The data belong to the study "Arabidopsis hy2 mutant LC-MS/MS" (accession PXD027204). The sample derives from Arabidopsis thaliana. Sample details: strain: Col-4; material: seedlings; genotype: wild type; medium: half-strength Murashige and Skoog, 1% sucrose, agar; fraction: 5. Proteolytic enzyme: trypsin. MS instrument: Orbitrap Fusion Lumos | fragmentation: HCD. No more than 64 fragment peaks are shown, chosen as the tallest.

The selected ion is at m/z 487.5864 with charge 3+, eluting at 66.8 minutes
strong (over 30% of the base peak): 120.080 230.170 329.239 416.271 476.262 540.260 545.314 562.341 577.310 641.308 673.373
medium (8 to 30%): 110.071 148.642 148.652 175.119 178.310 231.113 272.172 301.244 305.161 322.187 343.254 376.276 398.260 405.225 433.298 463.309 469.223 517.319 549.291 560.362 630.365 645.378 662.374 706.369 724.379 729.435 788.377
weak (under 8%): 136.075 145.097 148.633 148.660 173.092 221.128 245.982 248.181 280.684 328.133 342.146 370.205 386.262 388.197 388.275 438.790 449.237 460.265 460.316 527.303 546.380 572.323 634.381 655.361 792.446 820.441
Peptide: (tmt)-VSEQFTAM(ox)FR (very strong)
Formula: C62[13C]4H102N15[15N]O19S
Error: +2.8 ppm
Matched intensity: 70%
Backbone bonds with an ion: 9 of 9
Stretches of unproven order: none
Fragment annotation:
F immonium: 120.080
int. TA-CO: 145.097
int. TA: 173.092
y1: 175.119
cleaved tag: 230.170
a1: 301.244
y2-NH3: 305.161
y2: 322.187
b1: 329.239
a2: 388.275
b2-H2O: 398.260
y3-CH4SO: 405.225
b2: 416.271
y3: 469.223
y4-CH4SO: 476.262
a3: 517.319
b3-H2O: 527.303
y4: 540.260
b3: 545.314
y5-CH4SO: 577.310
y5: 641.308
a4: 645.378
b4-H2O: 655.361
b4: 673.373
y6-CH4SO: 724.379
y6: 788.377
a5: 792.446
b5: 820.441